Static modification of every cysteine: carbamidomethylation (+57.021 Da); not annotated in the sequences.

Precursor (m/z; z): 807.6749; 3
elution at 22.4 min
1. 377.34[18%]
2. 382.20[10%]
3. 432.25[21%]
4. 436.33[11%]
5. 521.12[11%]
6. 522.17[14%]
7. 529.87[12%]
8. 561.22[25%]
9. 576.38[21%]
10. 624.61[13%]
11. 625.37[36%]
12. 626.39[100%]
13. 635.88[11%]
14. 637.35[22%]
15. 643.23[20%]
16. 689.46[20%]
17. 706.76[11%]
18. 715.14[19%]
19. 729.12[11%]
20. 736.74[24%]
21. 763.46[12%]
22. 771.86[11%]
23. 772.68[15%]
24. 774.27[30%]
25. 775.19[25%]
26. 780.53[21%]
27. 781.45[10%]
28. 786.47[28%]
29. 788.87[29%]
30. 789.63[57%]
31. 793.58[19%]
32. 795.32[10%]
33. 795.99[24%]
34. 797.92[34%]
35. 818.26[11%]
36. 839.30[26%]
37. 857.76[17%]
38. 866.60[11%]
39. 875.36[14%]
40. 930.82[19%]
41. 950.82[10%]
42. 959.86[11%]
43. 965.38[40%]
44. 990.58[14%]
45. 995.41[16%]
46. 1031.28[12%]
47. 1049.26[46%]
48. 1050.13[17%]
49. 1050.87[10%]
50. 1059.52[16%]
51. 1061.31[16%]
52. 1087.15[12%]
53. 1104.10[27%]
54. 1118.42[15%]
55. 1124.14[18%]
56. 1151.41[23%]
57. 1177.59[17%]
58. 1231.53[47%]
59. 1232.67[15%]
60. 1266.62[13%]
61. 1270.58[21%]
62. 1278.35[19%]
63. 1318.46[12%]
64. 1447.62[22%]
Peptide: IGETHDGVSQMDWM[Oxidation]EQEQER
Est. probability: 99%
Not ruled out: nothing close
Precursor error: +0.8 ppm; Explained intensity: 26%; Bonds covered: 11 of 19; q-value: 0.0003; Observed mass: 2420.003 Da; Order not fixed by the main ion series: I1-E3, T4-S9, Q10-M11
Fragment annotation:
m/z 432.25: y3
m/z 561.22: y4
m/z 576.38: y8²⁺
m/z 635.88: b12²⁺
m/z 689.46: y5
m/z 729.12: b13²⁺
m/z 763.46: y11²⁺
m/z 797.92: y12-H2O²⁺
m/z 818.26: y6
m/z 930.82: b16²⁺
m/z 965.38: y7
m/z 995.41: b17²⁺
m/z 1059.52: b18²⁺
m/z 1061.31: y17²⁺
m/z 1124.14: b19²⁺
m/z 1151.41: y8
m/z 1266.62: y9
m/z 1270.58: b12

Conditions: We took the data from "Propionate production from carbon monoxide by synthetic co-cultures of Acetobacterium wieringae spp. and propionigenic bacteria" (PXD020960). The study's record names Acetobacterium wieringae and Anaerotignum neopropionicum DSM 3847. Recorded for this sample: strain: Acetobacterium wieringae strain JM + Anaerotignum neopropionicum DSM 3847; material: cell pellet; treatment: carbon monoxide with 20 mM acetate; medium: basal medium with 1 mM formate, 0.1 g/L yeast extract, 20 mM acetate, CO/N2/CO2 (50:30:20) headspace; time: day 4; extract: SDS lysate, in-gel trypsin digest; fraction: gel slice 1. Digest: trypsin. Peptides were fragmented with CID and the spectra were recorded on LTQ Orbitrap. Fragment tolerance: 0.5 m/z.